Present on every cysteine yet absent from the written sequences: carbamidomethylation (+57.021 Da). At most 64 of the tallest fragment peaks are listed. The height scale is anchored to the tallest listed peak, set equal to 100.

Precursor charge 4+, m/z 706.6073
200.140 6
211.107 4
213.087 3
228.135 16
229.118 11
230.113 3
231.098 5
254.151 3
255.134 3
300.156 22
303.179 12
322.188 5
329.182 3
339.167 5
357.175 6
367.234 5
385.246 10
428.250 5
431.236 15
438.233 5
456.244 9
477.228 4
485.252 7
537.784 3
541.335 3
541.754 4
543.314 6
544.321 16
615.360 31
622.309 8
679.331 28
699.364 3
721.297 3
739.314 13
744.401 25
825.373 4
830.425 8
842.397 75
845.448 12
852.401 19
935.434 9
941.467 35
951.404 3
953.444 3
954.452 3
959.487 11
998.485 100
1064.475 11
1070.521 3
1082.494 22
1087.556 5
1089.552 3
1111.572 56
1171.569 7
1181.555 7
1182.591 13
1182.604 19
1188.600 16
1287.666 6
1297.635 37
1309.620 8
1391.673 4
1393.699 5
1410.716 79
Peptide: AWHESQITEVQVQVTQNTEALQGAR
Est. probability: 99%
Other contenders: none
Elemental formula: C120H191N37O42; Calculated monoisotopic mass: 2822.3947 Da; Backbone bonds with an ion: 16 of 24; Order not fixed by the main ion series: A1-Q6, V12-Q13, G23-R25
Peak assignments: y3 = 303.18; int(SQI) = 329.18; int(EVQ-H2O) = 339.17; int(EVQ) = 357.18; int(VQVT) = 428.25; y4 = 431.24; int(EVQV) = 456.24; b8²⁺ = 477.23; b9²⁺ = 541.75; y5 = 544.32; y6 = 615.36; y13-H2O²⁺ = 699.36; b6-H2O = 721.30; b6 = 739.31; y7 = 744.40; y8 = 845.45; b7 = 852.40; b8-H2O = 935.43; y9-H2O = 941.47; b8 = 953.44; b8 M+1 = 954.45; y9 = 959.49; b9-H2O = 1064.48; y10-NH3 = 1070.52; b9 = 1082.49; y10 = 1087.56; y11-NH3 = 1171.57; b10 = 1181.56; y11 = 1188.60; y12 = 1287.67; b11 = 1309.62; b12-NH3 = 1391.67

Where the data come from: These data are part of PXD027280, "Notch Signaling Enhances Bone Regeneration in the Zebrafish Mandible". Biological source: Danio rerio. Homogenized mandible tissue protein (200 µg) digested by FASP with LysC and trypsin, C18 desalted; nanoUPLC 180 min reversed-phase gradient on Q Exactive HF, positive ESI, Top15 data-dependent HCD. The sample: material: regenerating mandible tissue. Digest: trypsin. The instrument in this experiment was Q Exactive HF. These are deconvoluted peaks, so an ion of higher charge, the precursor included, can appear at its 1+ m/z.